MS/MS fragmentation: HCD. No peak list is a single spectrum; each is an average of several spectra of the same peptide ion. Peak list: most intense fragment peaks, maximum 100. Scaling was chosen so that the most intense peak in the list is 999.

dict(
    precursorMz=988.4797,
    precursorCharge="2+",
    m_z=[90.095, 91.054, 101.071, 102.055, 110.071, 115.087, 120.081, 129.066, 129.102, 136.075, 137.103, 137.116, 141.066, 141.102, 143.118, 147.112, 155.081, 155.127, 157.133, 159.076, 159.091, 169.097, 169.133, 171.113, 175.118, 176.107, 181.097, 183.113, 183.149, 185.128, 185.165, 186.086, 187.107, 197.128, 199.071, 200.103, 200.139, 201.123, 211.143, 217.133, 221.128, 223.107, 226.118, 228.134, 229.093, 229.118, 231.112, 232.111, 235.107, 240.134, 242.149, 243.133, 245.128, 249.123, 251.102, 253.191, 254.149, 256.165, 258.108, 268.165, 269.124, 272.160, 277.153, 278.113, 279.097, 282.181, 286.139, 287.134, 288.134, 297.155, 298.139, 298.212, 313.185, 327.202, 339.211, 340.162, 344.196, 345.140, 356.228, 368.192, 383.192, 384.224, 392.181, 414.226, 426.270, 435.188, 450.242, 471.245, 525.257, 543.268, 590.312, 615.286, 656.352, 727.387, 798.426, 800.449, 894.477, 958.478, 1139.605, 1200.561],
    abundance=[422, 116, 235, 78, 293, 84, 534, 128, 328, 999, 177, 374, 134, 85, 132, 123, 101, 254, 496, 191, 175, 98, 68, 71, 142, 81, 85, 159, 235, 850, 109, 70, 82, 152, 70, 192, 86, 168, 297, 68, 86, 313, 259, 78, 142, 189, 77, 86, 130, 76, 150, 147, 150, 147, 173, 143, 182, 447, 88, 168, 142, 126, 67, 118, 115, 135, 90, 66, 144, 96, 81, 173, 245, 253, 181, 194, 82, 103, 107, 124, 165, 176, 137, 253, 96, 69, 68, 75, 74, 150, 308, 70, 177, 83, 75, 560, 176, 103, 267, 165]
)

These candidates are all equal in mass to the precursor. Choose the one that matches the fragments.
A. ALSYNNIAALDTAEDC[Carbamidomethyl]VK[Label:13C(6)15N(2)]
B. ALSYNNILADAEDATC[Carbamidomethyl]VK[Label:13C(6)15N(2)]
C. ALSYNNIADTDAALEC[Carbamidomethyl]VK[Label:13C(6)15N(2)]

It is C, ALSYNNIADTDAALEC[Carbamidomethyl]VK[Label:13C(6)15N(2)]. b and y ions that find a matching peak: 5 for A, 5 for B and 9 for C.

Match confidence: near certain, 99%
Labelled peaks:
E immonium	102.06
Y immonium	136.08
y1-H2O	137.12
y1	155.13
a2	157.13
b2	185.13
b3-H2O	254.15
int. AAL	256.17
int. DAA	258.11
b3	272.16
y3	414.23
y4-H2O	525.26
y4	543.27
y5	656.35
y6	727.39
y7	798.43
y11	1200.56